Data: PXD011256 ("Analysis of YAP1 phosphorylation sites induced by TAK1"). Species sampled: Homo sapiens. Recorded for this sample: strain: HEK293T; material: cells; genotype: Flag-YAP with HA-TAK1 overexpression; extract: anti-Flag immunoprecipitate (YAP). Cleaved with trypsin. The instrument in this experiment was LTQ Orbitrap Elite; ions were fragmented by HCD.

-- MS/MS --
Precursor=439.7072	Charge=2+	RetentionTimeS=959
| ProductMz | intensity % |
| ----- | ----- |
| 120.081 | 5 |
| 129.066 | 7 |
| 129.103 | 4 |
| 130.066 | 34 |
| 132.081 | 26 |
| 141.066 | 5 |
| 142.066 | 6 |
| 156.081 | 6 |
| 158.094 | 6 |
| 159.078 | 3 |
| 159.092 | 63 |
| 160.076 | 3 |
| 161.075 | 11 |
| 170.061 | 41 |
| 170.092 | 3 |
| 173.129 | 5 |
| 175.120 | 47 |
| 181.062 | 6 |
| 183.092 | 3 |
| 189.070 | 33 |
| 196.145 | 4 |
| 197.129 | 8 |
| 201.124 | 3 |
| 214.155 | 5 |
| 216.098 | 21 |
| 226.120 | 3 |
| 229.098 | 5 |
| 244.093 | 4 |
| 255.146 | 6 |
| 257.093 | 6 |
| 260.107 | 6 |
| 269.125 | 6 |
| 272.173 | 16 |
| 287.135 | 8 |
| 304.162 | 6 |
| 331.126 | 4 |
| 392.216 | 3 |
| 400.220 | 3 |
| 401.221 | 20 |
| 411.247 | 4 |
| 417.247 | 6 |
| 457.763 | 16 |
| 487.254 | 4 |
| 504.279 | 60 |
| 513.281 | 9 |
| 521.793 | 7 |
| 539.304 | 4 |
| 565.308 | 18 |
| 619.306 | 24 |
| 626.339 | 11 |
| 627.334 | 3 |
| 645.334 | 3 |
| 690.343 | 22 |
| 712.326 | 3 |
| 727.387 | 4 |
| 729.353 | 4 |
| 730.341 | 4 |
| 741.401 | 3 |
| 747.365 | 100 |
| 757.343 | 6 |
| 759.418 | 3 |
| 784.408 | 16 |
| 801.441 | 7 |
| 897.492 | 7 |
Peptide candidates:
- MGEGSLER	40%
- GMEGSLER	30%
The peaks leave doubt about the order of one residue pair.
Annotated peaks (top candidate):
747.365 y7
504.279 y4
175.120 y1
189.070 b2
690.343 y6
161.075 a2
287.135 y2-NH3
304.162 y2
417.247 y3
158.094 y1-NH3
729.353 y7-H2O
730.341 y7-NH3
487.254 y4-NH3
331.126 internal-GEGS
244.093 internal-GEG
400.220 y3-NH3